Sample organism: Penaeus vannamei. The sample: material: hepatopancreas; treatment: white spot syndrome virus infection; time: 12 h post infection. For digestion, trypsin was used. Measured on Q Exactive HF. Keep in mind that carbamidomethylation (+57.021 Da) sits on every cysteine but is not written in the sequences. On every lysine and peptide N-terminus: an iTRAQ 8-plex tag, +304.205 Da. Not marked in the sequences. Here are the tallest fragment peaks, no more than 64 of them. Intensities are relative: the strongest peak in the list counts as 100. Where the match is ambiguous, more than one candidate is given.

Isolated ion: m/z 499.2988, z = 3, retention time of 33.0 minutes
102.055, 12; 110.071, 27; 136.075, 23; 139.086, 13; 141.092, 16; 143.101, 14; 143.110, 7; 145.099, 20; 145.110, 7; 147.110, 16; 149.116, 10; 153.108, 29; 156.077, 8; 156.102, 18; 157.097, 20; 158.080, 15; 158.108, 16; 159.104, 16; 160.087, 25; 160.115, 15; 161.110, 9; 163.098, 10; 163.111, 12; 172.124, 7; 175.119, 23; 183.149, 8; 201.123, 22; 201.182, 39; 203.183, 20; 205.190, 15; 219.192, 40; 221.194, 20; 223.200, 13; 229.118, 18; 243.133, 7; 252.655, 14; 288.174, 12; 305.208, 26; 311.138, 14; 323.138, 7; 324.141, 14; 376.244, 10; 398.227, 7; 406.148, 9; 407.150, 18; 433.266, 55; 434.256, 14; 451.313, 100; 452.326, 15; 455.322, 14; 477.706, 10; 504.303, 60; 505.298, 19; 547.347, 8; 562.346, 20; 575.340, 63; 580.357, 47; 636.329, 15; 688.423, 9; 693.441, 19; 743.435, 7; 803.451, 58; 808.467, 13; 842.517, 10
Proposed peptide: QAALDLEK, probability 99%
Modified residues: only the fixed ones
Intensity explained: 38%
Bond coverage: 7 of 7
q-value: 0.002
Observed mass: 1494.875 Da
Cleavage: one end was not made by the enzyme
Ions assigned:
102.055, 12 (Imm-E); 110.071, 27 (?); 136.075, 23 (?); 139.086, 13 (?); 141.092, 16 (?); 143.101, 14 (?); 143.110, 7 (?); 145.099, 20 (?); 145.110, 7 (?); 147.110, 16 (?); 149.116, 10 (?); 153.108, 29 (?); 156.077, 8 (?); 156.102, 18 (?); 157.097, 20 (?); 158.080, 15 (?); 158.108, 16 (?); 159.104, 16 (?); 160.087, 25 (?); 160.115, 15 (?); 161.110, 9 (?); 163.098, 10 (?); 163.111, 12 (?); 172.124, 7 (?); 175.119, 23 (?); 183.149, 8 (?); 201.123, 22 (?); 201.182, 39 (?); 203.183, 20 (?); 205.190, 15 (?); 219.192, 40 (?); 221.194, 20 (?); 223.200, 13 (?); 229.118, 18 (?); 243.133, 7 (?); 252.655, 14 (?); 288.174, 12 (?); 305.208, 26 (cleaved tag); 311.138, 14 (?); 323.138, 7 (?); 324.141, 14 (?); 376.244, 10 (?); 398.227, 7 (?); 406.148, 9 (?); 407.150, 18 (?); 433.266, 55 (b1); 434.256, 14 (?); 451.313, 100 (y1); 452.326, 15 (?); 455.322, 14 (?); 477.706, 10 (?); 504.303, 60 (b2); 505.298, 19 (?); 547.347, 8 (a3); 562.346, 20 (y2-H2O); 575.340, 63 (b3); 580.357, 47 (y2); 636.329, 15 (?); 688.423, 9 (b4); 693.441, 19 (y3); 743.435, 7 (?); 803.451, 58 (b5); 808.467, 13 (y4); 842.517, 10 (?)